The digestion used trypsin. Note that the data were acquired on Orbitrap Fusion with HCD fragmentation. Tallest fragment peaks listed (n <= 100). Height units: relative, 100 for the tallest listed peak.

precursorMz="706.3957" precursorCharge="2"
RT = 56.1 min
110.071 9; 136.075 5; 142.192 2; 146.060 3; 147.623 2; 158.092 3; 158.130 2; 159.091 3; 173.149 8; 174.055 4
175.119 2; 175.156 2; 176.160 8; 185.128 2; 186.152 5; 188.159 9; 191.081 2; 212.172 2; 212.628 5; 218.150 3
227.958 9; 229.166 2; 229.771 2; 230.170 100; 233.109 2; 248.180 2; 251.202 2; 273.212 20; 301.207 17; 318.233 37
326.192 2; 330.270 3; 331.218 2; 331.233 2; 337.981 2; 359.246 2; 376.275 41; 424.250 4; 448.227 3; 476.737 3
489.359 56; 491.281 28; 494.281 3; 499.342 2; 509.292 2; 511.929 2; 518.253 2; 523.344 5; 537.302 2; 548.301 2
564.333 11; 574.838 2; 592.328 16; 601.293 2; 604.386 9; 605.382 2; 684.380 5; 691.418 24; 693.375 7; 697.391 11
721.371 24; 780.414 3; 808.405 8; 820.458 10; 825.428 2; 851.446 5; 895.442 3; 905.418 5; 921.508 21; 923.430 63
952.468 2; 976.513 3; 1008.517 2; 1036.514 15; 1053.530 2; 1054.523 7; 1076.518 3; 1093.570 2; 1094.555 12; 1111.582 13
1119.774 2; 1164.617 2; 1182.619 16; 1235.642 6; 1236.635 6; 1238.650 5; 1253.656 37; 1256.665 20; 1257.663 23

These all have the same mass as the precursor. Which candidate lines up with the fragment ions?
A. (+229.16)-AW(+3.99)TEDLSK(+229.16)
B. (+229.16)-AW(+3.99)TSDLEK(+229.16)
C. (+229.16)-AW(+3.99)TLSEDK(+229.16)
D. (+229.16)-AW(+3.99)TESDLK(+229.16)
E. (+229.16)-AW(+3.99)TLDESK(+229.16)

Chosen: D ((+229.16)-AW(+3.99)TESDLK(+229.16)).

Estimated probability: 0.90
Matched peaks: y_1 = 376.275, y_2 = 489.359, y_3 = 604.386, y_4 = 691.418, y_5 = 820.458, y_6 = 921.508, y_7 = 1111.582, b_1 = 301.207, b_2 = 491.281, b_3 = 592.328, b_4 = 721.371, b_5 = 808.405, b_6 = 923.430, b_7 = 1036.514, y_1-NH3 = 359.246, y_7-H2O = 1093.570, y_7-NH3 = 1094.555, b_6-H2O = 905.418, a_1 = 273.212, a_3 = 564.333, a_4 = 693.375, a_5 = 780.414, a_7 = 1008.517, parent-H2O 2+ = 697.391, W immonium = 159.091, tag ion = 230.170